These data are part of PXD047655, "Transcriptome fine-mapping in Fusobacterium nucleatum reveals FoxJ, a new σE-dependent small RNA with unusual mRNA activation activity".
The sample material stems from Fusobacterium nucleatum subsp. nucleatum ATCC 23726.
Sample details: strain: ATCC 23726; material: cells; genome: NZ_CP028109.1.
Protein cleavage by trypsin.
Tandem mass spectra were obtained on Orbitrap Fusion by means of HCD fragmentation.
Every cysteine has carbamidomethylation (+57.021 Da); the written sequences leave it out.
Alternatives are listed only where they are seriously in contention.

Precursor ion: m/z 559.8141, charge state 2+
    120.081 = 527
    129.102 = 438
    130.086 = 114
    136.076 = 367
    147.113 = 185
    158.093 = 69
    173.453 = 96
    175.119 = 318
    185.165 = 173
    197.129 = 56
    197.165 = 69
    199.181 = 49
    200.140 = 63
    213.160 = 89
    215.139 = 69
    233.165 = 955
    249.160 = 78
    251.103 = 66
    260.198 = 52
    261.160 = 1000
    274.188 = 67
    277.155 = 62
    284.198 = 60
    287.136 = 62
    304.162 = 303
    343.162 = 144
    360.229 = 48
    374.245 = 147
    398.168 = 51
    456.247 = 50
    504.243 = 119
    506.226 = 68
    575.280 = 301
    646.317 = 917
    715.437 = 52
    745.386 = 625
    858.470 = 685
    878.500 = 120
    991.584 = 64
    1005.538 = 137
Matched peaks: 175.12 [y1], 304.16 [y2], 504.24 [y4], 575.28 [y5], 646.32 [y6], 745.39 [y7], 858.47 [y8], 1005.54 [y9], 261.16 [b2], 374.25 [b3], 158.09 [y1-NH3], 287.14 [y2-NH3], 233.17 [a2], 185.17 [internal LV-CO], 213.16 [internal LV], 284.20 [internal LVA], 343.16 [internal AAAE], 360.23 [internal FLV], 120.08 [imm F]
Top candidate: IFLVAAAEER
Probability: 0.99
Monoisotopic mass: 1117.6132 Da; Mass error: +0.4 ppm; Intensity explained: 75%; From protein: Cytidylate kinase (cmk, Q8RII8); Position in protein: 139-148; Protein's organism: Fusobacterium nucleatum